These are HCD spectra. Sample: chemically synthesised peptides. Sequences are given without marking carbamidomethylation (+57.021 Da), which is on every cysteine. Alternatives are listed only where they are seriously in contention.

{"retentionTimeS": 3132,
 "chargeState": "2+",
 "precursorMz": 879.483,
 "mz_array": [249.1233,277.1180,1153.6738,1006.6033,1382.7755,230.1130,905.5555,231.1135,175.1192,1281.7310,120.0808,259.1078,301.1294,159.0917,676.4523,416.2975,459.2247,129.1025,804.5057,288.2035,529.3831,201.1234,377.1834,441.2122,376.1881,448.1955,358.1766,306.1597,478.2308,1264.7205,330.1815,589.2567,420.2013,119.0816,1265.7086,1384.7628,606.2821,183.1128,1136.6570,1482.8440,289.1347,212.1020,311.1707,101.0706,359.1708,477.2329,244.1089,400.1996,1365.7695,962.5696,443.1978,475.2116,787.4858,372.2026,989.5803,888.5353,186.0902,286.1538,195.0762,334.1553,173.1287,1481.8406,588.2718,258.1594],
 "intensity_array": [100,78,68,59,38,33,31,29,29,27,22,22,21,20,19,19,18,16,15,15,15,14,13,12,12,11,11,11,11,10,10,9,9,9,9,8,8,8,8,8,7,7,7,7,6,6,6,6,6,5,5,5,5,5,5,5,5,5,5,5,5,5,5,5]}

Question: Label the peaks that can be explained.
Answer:
175.1192 → y1+ +R
288.2035 → y2+ +L
416.2975 → y3+ +K
529.3831 → y4+ +L
676.4523 → y5+ +F
804.5057 → y6+ +Q
905.5555 → y7+ +T
1006.6033 → y8+ +T
1153.6738 → y9+ +F
1281.7310 → y10+ +Q
1382.7755 → y11+ +T
1481.8406 → y12+ +V
277.1180 → b2+ +EF
376.1881 → b3+ +V
477.2329 → b4+ +T
787.4858 → y6-NH3+
888.5353 → y7-NH3+
989.5803 → y8-NH3+
1136.6570 → y9-NH3+
1264.7205 → y10-NH3+
259.1078 → b2-H2O+
358.1766 → b3-H2O+
459.2247 → b4-H2O+
588.2718 → b5-NH3+
249.1233 → a2+
173.1287 → int(VT-CO)
183.1128 → int(VT-H2O)
201.1234 → int(VT)
212.1020 → int(TQ-H2O)
230.1130 → int(TQ)
359.1708 → int(TQF-H2O)
377.1834 → int(TQF)
478.2308 → int(TQFT)
101.0706 → imm Q
120.0808 → imm F
1482.8440 → y12+ iso1

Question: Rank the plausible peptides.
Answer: {"EFVTQFTTQFLKLR": "99%"}